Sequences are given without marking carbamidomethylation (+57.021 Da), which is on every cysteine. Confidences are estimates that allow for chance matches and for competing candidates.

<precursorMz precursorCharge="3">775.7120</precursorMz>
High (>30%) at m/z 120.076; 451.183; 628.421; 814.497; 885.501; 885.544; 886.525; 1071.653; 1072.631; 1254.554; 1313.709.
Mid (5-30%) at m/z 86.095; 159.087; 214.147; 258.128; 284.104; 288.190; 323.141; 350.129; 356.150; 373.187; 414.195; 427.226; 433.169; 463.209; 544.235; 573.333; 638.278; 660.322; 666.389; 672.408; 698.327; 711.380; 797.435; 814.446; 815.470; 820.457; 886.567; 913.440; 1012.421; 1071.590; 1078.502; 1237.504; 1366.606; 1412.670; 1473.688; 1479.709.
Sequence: YGETPETSFNQWAWNLILR
Estimated probability: 90%
Runners-up: n/a
PTMs: none; Precursor mass error: -3.6 ppm; Explained intensity: 36%; Cleavages seen: 7 of 18; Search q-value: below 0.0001; Protein match: Ectopic P granules protein 5 homolog (EPG5, Q9HCE0); Species: Homo sapiens; Order not fixed by the main ion series: Y1-E3, P5-F9, N10-Q11, N15-R19
Ions assigned: 814.497 (y6); 885.544 (y7); 451.183 (b4); 628.421 (y5); 1313.709 (y10); 86.095 (immonium L/I); 1237.504 (b11-NH3); 1071.590 (y8); 1012.421 (b9); 350.129 (b3); 433.169 (b4-H2O)

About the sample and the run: Organism of origin: Homo sapiens. The proteins were cleaved with trypsin. Instrument of acquisition: TripleTOF 5600.